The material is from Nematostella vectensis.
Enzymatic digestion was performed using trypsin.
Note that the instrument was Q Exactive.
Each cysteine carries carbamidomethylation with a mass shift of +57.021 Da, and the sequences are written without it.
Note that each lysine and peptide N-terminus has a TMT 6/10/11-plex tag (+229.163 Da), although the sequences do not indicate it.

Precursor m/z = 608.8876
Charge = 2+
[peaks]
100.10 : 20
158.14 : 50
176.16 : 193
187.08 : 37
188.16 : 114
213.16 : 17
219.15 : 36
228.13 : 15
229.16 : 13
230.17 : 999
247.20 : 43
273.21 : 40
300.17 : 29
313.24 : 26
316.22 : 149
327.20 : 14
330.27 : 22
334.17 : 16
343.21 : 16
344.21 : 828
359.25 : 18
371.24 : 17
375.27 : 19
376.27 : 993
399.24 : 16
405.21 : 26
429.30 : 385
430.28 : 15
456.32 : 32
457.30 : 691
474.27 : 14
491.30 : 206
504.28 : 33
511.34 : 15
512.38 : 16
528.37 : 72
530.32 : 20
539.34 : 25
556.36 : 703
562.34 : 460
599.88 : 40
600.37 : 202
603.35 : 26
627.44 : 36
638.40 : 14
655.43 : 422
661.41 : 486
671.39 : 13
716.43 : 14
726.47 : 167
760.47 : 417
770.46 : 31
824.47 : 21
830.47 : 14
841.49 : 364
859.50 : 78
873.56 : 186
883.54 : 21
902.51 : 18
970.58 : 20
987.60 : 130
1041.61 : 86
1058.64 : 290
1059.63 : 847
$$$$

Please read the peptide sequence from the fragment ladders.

Taking the precursor at m/z 608.8876 with its charge of 2+, we get a neutral mass of 1215.761 Da.

Here is the y series, read from the C-terminus and starting from water plus a proton (19.018):
y1 376.27: +357.25 = K(+229.16)
y2 491.30: +115.03 = D
y3 562.34: +71.04 = A
y4 661.41: +99.07 = V
y5 760.47: +99.06 = V
y6 873.56: +113.09 = L/I
From the last y ion up to MH+: 343.21 = N with the terminal +229.16

From the N-terminus, the b series, with one proton (1.007) as its origin:
b1 344.21: +343.20 = N with the terminal +229.16
b2 457.30: +113.09 = L/I
b3 556.36: +99.06 = V
b4 655.43: +99.07 = V
b5 726.47: +71.04 = A
b6 841.49: +115.02 = D
Interval from the last b ion to the full peptide (MH+ less H2O): 357.27 = K(+229.16)

The spectrum is assigned to NIVVADK, calculated mass 1215.759 Da. Note that the steps do not separate L from I.

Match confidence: near certain, 99%
Peak identities:
y1	376.27
y2	491.30
y3	562.34
y4	661.41
y5	760.47
y6	873.56
b1	344.21
b2	457.30
b3	556.36
b4	655.43
b5	726.47
b6	841.49
y1-NH3	359.25
y2-NH3	474.27
b3-NH3	539.34
b4-NH3	638.40
b6-NH3	824.47
a1	316.22
a2	429.30
a3	528.37
a4	627.44
prec-H2O++	599.88
prec-NH3++	600.37
internal IV	213.16
tag ion	230.17